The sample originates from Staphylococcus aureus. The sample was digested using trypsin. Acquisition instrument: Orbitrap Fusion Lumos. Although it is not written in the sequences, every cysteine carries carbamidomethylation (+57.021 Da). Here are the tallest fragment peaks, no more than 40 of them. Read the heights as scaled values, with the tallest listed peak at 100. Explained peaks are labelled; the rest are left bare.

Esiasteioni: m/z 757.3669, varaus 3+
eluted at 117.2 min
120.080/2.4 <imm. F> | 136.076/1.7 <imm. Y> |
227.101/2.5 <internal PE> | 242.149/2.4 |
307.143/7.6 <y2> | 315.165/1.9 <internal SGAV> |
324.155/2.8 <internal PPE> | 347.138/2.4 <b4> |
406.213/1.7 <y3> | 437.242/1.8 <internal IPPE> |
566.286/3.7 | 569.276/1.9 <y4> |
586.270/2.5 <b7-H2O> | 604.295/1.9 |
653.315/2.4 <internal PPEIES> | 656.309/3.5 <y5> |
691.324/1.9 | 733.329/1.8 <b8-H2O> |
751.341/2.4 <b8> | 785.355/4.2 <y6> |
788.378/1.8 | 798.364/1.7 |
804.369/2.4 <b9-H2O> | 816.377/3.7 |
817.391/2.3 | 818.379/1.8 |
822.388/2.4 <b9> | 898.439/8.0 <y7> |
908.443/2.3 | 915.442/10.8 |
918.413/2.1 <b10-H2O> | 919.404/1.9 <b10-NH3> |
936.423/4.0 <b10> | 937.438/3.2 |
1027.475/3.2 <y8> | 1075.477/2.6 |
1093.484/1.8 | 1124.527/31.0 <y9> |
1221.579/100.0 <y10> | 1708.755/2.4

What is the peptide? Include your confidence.
MSGAVGTFANIPPEIESYVCK
Probability correct: 99%

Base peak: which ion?
m/z 1221.579 is due to y10, that is, the last 10 residues (PPEIESYVCK), charge 1+.

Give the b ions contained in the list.
b4, b8, b9 and b10.